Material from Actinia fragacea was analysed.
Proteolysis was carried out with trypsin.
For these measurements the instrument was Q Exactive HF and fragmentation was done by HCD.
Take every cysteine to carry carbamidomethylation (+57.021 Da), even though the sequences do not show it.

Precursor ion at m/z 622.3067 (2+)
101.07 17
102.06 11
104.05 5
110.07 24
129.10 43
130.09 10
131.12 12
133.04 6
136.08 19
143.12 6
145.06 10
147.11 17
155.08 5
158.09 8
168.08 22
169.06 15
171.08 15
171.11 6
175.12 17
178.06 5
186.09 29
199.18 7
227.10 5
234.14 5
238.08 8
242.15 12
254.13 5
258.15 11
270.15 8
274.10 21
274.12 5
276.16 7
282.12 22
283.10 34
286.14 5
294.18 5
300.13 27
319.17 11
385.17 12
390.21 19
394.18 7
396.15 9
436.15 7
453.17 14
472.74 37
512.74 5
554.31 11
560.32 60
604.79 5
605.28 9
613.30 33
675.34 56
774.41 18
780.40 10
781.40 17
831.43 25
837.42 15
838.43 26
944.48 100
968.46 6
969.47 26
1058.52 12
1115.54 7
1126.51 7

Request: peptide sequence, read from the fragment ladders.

The precursor sits at m/z 622.3067 with charge 2+, so the neutral mass is 1242.599 Da.

y series, C-terminal end first, starting from the mass of water plus a proton (19.018):
y1 175.12: +156.10 = R
y3 319.17: +144.05 = perhaps G + S (order unknown)
y4 390.21: +71.04 = A
y6 560.32: +170.11 = perhaps A + V, or G + L/I (order unknown)
y7 675.34: +115.02 = D
y8 774.41: +99.07 = V
y9 831.43: +57.02 = G
y10 944.48: +113.05 = P(+15.99)
y11 1058.52: +114.04 = N
y12 1115.54: +57.02 = G
Subtracting the last y ion from MH+: 128.07 = Q

b ions in order from the N-terminus, measured from a proton (1.007):
b2 186.09: +185.08 = perhaps A + N, or G + Q (order unknown)
b3 300.13: +114.04 = N

So far the sequence reads QGNP[+15.9949]GVD[gap 170.11]A[gap 144.05]R, with masses in place of the unread parts.

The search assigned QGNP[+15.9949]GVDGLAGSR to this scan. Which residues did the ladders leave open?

GL weighs 170.106, for the gap of 170.11.
GS weighs 144.053, for the gap of 144.05.
The peptide's calculated mass is 1242.595 Da.

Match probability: 90%
Fragment matches: 944.48 = y10+ | 560.32 = y6+ | 675.34 = y7+ | 472.74 = y10++ | 283.10 = b3-NH3+ | 613.30 = precursor-H2O++ | 186.09 = b2+ | 300.13 = b3+ | 831.43 = y9+ | 168.08 = b2-H2O+ | 282.12 = b3-H2O+ | 390.21 = y4+ | 774.41 = y8+ | 175.12 = y1+ | 101.07 = a1+ | 171.08 = internal P[+15.9949]G | 169.06 = b2-NH3+ | 453.17 = b5-NH3+ | 242.15 = internal GLA | 1058.52 = y11+ | 385.17 = internal P[+15.9949]GVD | 319.17 = y3+ | 145.06 = internal GS | 396.15 = b4-NH3+ | 270.15 = internal P[+15.9949]GV | 158.09 = a2+ | 1115.54 = y12+ | 171.11 = internal GL | 143.12 = internal GL-CO | 286.14 = internal DGL